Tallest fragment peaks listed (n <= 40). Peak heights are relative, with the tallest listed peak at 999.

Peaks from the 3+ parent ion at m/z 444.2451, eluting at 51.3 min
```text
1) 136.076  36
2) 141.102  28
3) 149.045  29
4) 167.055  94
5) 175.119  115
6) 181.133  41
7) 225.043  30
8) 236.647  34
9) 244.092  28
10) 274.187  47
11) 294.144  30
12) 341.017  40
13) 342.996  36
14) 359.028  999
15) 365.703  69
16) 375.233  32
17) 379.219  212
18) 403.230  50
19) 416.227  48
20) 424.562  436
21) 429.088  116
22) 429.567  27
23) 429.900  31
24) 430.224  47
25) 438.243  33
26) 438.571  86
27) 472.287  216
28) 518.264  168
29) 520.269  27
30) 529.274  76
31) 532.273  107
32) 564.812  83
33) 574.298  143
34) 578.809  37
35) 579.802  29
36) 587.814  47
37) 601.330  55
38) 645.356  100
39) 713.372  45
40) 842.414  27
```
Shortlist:
1) [+26.0157]-RIYDREPTVR: tentative
Neutral mass: 1329.713 Da
Peak assignments: y4 at 472.287 | y6++ at 379.219 | y8++ at 518.264 | b4 at 574.298 | y1 at 175.119 | parent-NH3+++ at 438.571 | b8++ at 529.274 | b5++ at 365.703 | y5 at 601.330 | b6++ at 430.224 | y2 at 274.187 | b5-NH3 at 713.372 | b9++ at 578.809 | Imm-Y at 136.076 | y4++ at 236.647 | parent-H2O+++ at 438.243 | y3 at 375.233 | b8-H2O++ at 520.269 | b6-NH3 at 842.414

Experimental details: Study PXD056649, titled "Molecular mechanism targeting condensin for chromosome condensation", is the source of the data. Sample organism: Saccharomyces cerevisiae. Sample conditions: material: recombinant Sgo1 (350-590) with Ycg1 (6-932, delta 499-555)-Brn1 (384-529); treatment: BS3 crosslinking; extract: gel band, trypsin digest. The peptides result from digestion with trypsin. The peptides were measured on Orbitrap Fusion Lumos.